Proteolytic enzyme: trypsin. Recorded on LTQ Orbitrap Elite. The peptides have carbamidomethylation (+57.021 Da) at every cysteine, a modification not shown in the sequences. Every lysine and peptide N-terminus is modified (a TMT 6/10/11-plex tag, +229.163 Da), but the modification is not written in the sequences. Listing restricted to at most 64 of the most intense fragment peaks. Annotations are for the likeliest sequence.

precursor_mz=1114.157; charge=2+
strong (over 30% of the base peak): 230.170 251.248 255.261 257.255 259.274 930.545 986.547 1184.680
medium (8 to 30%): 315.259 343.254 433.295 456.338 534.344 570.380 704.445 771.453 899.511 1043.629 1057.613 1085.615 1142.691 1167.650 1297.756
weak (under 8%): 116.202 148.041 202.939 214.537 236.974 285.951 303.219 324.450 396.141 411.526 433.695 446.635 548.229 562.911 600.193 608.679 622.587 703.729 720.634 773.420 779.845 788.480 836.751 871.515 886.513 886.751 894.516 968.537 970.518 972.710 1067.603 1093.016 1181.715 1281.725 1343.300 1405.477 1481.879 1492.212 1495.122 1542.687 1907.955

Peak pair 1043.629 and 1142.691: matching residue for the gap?
The residue matching the gap of 99.062 is valine (V), residue mass 99.068.

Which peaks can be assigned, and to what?
| m/z | ion |
|---|---|
| 433.295 | y2 |
| 534.344 | y3 |
| 704.445 | y5 |
| 930.545 | y7 |
| 1043.629 | y8 |
| 1142.691 | y9 |
| 343.254 | b1 |
| 456.338 | b2 |
| 570.380 | b3 |
| 771.453 | b5 |
| 899.511 | b6 |
| 986.547 | b7 |
| 1085.615 | b8 |
| 1184.680 | b9 |
| 1297.756 | b10 |
| 968.537 | b7-H2O |
| 1067.603 | b8-H2O |
| 1167.650 | b9-NH3 |
| 315.259 | a1 |
| 871.515 | a6 |
| 1057.613 | a8 |
| 230.170 | intact tag |

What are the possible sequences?
ILNSNQSVVIPEGLTGK, 0.99

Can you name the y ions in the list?
y2, y3, y5, y7, y8 and y9.